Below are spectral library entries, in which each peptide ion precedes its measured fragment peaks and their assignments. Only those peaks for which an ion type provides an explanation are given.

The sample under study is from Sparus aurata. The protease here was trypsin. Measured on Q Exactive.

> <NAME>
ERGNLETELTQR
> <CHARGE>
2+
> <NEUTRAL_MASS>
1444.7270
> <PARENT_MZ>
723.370
# Mass	Rel. Int.	assignment
101.071	3644	Imm-Q
102.055	4778	a1
112.087	1152	Imm-R-NH3
158.092	2135	y1-NH3
175.118	5570	y1
269.123	2761	b2-NH3
286.150	1897	b2
303.177	1467	y2
658.843	3898	y11(2+)
699.336	935	b6
714.362	10000	parent-H2O(2+)
747.392	1948	y6
876.437	1868	y7
911.409	935	b8-H2O
929.427	1653	b8
989.517	1245	y8
1042.517	2259	b9
1160.580	1687	y10
1271.605	1006	b11
Confidence: 99%

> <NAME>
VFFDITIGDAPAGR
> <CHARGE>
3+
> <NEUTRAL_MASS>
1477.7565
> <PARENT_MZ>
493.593
# Mass	Rel. Int.	assignment
112.086	356	Imm-R-NH3
120.080	10000	Imm-F
141.101	903	internal AP-CO
143.117	471	internal IG-CO
169.096	581	internal AP
171.112	343	internal IG
175.118	2084	y1
187.143	1453	internal IT-CO
197.127	712	internal IT-H2O
200.618	1893	y4(2+)
201.122	1202	internal DI-CO
215.138	893	internal IT
219.148	2335	a2
226.118	398	internal PAG
229.117	495	internal DI
232.139	491	y2
235.106	614	internal FD-CO
236.136	360	y5(2+)
244.092	391	internal GDA
247.142	1465	b2
263.101	976	internal FD
267.147	423	internal FF-CO
286.137	304	internal IGD
295.142	486	internal FF
303.176	1112	y3
312.154	545	internal DIT-H2O
330.163	431	internal DIT
357.174	448	internal IGDA
376.184	347	internal FDI
382.216	381	y4-H2O
383.200	981	y4-NH3
400.227	5713	y4
410.168	1514	internal FFD
471.265	4084	y5
509.236	723	b4
586.293	1194	y6
625.301	411	y7-H2O
643.311	4399	y7
705.354	471	b6-H2O
756.392	606	y8
857.441	416	y9
Confidence: 99%